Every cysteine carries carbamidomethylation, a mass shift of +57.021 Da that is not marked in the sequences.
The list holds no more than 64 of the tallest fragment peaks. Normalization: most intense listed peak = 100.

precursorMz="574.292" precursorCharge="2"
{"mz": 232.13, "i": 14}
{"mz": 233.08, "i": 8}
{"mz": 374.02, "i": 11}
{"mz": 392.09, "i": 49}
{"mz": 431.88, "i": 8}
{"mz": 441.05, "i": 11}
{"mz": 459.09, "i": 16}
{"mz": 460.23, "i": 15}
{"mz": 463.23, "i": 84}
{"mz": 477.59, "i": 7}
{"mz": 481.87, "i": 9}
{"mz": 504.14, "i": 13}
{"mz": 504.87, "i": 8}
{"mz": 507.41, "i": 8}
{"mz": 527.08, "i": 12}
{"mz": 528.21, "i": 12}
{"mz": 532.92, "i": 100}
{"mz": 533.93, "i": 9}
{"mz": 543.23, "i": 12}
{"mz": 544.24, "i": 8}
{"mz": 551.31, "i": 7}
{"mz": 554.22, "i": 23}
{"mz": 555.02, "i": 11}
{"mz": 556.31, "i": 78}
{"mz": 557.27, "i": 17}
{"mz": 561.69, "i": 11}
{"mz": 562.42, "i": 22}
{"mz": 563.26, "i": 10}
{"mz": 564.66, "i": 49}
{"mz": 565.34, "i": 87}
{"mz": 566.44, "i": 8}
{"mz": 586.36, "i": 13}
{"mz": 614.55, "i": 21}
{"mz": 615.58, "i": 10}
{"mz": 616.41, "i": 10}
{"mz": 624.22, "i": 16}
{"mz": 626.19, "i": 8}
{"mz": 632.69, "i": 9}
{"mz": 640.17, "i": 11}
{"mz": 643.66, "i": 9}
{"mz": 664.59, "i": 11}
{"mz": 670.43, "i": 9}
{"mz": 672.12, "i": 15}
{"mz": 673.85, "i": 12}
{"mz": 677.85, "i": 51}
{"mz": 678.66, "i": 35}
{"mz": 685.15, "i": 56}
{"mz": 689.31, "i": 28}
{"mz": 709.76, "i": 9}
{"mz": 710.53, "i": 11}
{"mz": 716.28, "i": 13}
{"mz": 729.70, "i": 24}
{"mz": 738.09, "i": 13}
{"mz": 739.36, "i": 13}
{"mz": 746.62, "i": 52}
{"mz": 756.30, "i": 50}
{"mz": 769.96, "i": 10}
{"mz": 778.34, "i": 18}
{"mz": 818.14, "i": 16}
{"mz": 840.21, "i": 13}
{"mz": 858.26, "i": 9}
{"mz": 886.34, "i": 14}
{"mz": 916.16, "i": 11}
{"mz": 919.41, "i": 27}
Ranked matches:
  DITELIACGR, firm
PTMs: only the fixed ones
Theoretical neutral mass: 1146.5703 Da
Matched intensity: 32%
Cleavages seen: 5 of 9
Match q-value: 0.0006
Precursor neutral mass: 1146.569 Da
Order not fixed by the main ion series: D1-I2, T3-E4, G9-R10
Identified fragments: 232.13 y2, 392.09 y3, 463.23 y4, 689.31 y6, 919.41 y8, 459.09 b4, 685.15 b6, 756.30 b7, 441.05 b4-H2O, 554.22 b5-H2O, 565.34 precursor-H2O++

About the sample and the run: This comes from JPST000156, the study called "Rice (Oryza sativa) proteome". Taxonomy: Oryza sativa. The sample: material: undifferentiated cultured cells; extract: tryptic digest. The peptides result from digestion with trypsin. MS used: LTQ Orbitrap. Fragment m/z values are accurate only to about 0.5.